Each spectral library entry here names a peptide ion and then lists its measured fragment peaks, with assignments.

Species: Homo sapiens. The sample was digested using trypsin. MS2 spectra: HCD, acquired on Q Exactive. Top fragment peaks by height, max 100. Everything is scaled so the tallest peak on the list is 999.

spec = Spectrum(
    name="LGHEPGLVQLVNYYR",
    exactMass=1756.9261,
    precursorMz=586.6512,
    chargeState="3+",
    ions={121.084: 136, 126.055: 148, 129.102: 999, 130.065: 125, 130.086: 264, 131.118: 71, 133.042: 50, 136.076: (735, "Imm-Y"), 141.102: 83, 143.117: (128, "a2"), 147.113: 396, 157.134: 119, 158.092: (83, "y1-NH3"), 159.077: 92, 159.092: 313, 167.081: 119, 169.097: 79, 169.134: 84, 171.076: 131, 171.113: (147, "b2"), 171.149: 213, 173.128: 166, 175.119: (489, "y1"), 177.102: 175, 181.097: 222, 183.112: 151, 183.149: 126, 185.128: 112, 185.165: 251, 186.124: 82, 187.071: 105, 187.108: 50, 187.144: 138, 197.129: 190, 199.071: 108, 199.108: 149, 199.144: 216, 199.181: 313, 200.139: 93, 201.087: 91, 201.123: 324, 203.066: 85, 204.135: 106, 209.128: 82, 211.144: 84, 213.159: 209, 214.156: 100, 215.139: 267, 216.098: 114, 217.082: 116, 217.134: 157, 219.149: 97, 221.128: 103, 225.123: 83, 226.118: 111, 227.175: 151, 228.134: 95, 229.118: 149, 233.164: 107, 237.123: 99, 242.150: 182, 243.133: 145, 244.092: 82, 245.077: 142, 245.129: 84, 246.129: 175, 251.150: 83, 254.150: 108, 270.144: 73, 274.121: 89, 275.207: 126, 286.140: 90, 288.202: 119, 294.181: 187, 312.228: 169, 315.166: 106, 329.182: 93, 332.193: 88, 395.228: 132, 437.213: (101, "b4"), 458.271: 172, 574.289: 78, 615.281: (176, "y4"), 628.404: 101, 631.345: 141, 660.367: 127, 676.376: (58, "a7"), 700.395: 108, 704.373: (166, "b7"), 714.358: (139, "y5"), 767.440: 110, 783.478: 218, 784.471: 92, 785.449: 85, 827.435: (88, "y6"), 856.478: 86, 896.554: 132, 931.503: (83, "b9"), 984.548: 106, 1013.520: 82}
)
ID confidence: 99%

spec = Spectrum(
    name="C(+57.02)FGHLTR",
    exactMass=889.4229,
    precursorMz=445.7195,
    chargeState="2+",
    ions={64.815: 29, 69.492: 28, 69.494: 104, 69.499: 136, 70.066: 314, 72.078: 21, 72.081: 453, 73.047: 83, 74.061: (74, "Imm-T"), 84.045: 73, 84.081: 269, 86.097: (865, "Imm-L/I"), 90.001: 21, 91.058: 95, 101.071: 59, 101.108: 21, 102.055: 111, 110.072: (426, "Imm-H"), 112.087: (100, "Imm-R-NH3"), 115.087: 18, 116.017: 55, 116.071: 74, 120.081: (295, "Imm-F"), 129.065: 20, 129.102: 415, 130.086: 130, 133.043: (635, "a1"), 136.075: 55, 141.102: 27, 143.082: 18, 147.113: 168, 150.065: 18, 155.081: 18, 158.092: (60, "y1-NH3"), 159.092: 18, 161.038: 101, 167.055: 89, 167.093: (115, "int(GH-CO)"), 169.097: 19, 171.076: 75, 171.149: 98, 172.074: 19, 173.128: 27, 175.119: (516, "y1"), 183.112: 20, 185.091: 22, 185.165: 113, 187.143: (30, "int(LT-CO)"), 189.102: 136, 195.089: (238, "int(GH)"), 197.128: (29, "int(LT-H2O)"), 213.087: 22, 215.139: (97, "int(LT)"), 217.098: 27, 218.063: 21, 223.155: (33, "int(HL-CO)"), 225.043: 19, 235.090: 140, 244.166: 21, 251.150: (65, "int(HL)"), 258.142: 22, 259.138: (34, "y2-NH3"), 262.100: 114, 263.084: 252, 263.658: (386, "y4++"), 274.651: 29, 276.166: (290, "y2"), 280.111: (999, "a2"), 292.169: (236, "y5++"), 308.106: (57, "b2"), 308.171: (121, "int(GHL)"), 315.682: 35, 326.172: 17, 337.172: 18, 342.156: (77, "int(FGH)"), 359.028: 235, 365.127: (85, "b3"), 365.703: (86, "y6++"), 372.225: (30, "y3-NH3"), 382.694: 57, 389.206: 24, 389.251: (439, "y3"), 391.208: 25, 392.705: 26, 397.738: 30, 407.687: 18, 437.204: (189, "parent-NH3++"), 457.164: 113, 474.191: (27, "a4"), 485.162: 64, 502.186: (58, "b4"), 509.280: (27, "y4-NH3"), 526.309: (230, "y4"), 566.304: (34, "y5-NH3"), 583.330: (914, "y5"), 598.249: 25, 630.354: 30, 648.353: 18, 677.300: 56, 730.400: (194, "y6")}
)
ID confidence: 99%

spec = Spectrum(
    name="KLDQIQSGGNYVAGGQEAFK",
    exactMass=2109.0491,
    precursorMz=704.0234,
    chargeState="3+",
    ions={147.076: 117, 147.113: (398, "y1"), 159.077: 54, 159.091: 100, 169.097: 152, 171.076: 97, 171.112: 161, 173.129: 263, 175.119: 438, 183.113: (121, "y3++"), 183.149: 108, 186.087: (99, "int(AGG)"), 186.123: 96, 187.071: 53, 187.109: 77, 187.144: 991, 193.097: 55, 197.128: 209, 199.072: 55, 200.139: 102, 201.087: 107, 201.123: 392, 212.103: 60, 215.139: 771, 216.097: 99, 225.123: 109, 228.134: (131, "int(VAG)"), 229.093: (96, "int(GGN)"), 230.113: 54, 230.150: 119, 235.144: 100, 242.150: 96, 243.109: (117, "int(GGQ)"), 243.134: 124, 244.093: 177, 258.108: 121, 258.145: 114, 260.197: 129, 272.162: 126, 274.185: 88, 284.171: 56, 288.203: 56, 294.181: (212, "y2"), 298.176: 216, 307.143: 57, 314.142: 102, 314.206: 163, 315.211: 181, 316.186: 109, 348.120: 58, 357.176: 53, 357.216: (97, "b3"), 365.220: (237, "y3"), 388.220: 164, 411.260: 94, 443.189: 106, 479.189: 54, 485.271: (54, "b4"), 494.262: (59, "y4"), 514.225: 58, 560.297: 54, 581.319: 121, 588.297: 139, 598.355: (149, "b5"), 602.800: (226, "b11++"), 610.301: 54, 646.348: 119, 659.369: 173, 661.291: 57, 679.342: (171, "y6"), 686.320: 123, 726.409: (135, "b6"), 735.364: 96, 736.361: (622, "y7"), 774.399: 276, 807.399: (999, "y8"), 813.415: 57, 855.405: 56, 873.463: 348, 900.431: (216, "b18-NH3++"), 906.466: (248, "y9"), 927.485: (59, "b9"), 963.451: 194, 986.544: 122, 1024.506: (103, "b10-NH3"), 1041.532: (410, "b10"), 1047.507: 155, 1050.505: 55, 1051.510: (56, "y10-H2O"), 1071.509: 57, 1083.525: 97, 1087.603: 224, 1092.495: 59, 1093.500: 121, 1119.573: 137, 1121.544: 57, 1163.531: 135, 1187.562: (98, "b11-NH3"), 1204.590: (191, "b11"), 1205.578: 218}
)
ID confidence: 99%